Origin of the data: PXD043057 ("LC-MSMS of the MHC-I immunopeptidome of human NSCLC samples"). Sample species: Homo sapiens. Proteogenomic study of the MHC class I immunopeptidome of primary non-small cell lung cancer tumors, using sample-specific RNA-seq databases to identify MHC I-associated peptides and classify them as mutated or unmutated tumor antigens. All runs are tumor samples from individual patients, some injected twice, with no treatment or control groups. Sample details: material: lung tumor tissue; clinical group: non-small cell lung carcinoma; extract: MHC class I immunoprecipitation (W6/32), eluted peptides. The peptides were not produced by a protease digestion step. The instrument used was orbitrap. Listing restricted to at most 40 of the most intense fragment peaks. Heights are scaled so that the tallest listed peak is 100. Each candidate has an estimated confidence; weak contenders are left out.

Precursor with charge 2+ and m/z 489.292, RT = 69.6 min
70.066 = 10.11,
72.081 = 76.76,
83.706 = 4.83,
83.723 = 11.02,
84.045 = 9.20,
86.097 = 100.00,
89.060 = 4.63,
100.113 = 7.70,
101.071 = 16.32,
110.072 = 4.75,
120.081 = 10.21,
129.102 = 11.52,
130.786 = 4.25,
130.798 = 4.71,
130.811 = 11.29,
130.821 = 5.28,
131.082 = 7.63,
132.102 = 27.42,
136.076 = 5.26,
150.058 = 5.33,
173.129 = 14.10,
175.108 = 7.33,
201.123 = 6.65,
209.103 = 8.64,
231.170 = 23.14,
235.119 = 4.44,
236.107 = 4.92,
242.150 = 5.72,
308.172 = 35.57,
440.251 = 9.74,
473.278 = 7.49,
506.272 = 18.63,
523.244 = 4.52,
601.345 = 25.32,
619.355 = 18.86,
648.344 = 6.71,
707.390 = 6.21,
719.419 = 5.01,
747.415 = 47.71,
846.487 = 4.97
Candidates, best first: {"AHVPTLQVL": "99%"}
Modified residues: none
Calculated mass: 976.5706 Da
Matched intensity: 74%
Bonds covered: 6 of 8
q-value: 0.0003
Protein: ATP synthase F(1) complex subunit delta, mitochondrial (ATP5F1D, P30049)
Location: 72-80
Species: Homo sapiens
Neutral mass: 976.569 Da
Residues whose order the peaks leave open: A1-H2, P4-T5
Peaks accounted for: 132.102 y1, 231.170 y2, 209.103 b2, 308.172 b3, 506.272 b5, 619.355 b6, 747.415 b7, 846.487 b8, 601.345 b6-H2O, 719.419 a7, 242.150 internal LQ, 440.251 internal PTLQ, 70.066 imm(P), 72.081 imm(V), 84.045 imm(Q-NH3), 86.097 imm(L/I), 101.071 imm(Q), 110.072 imm(H)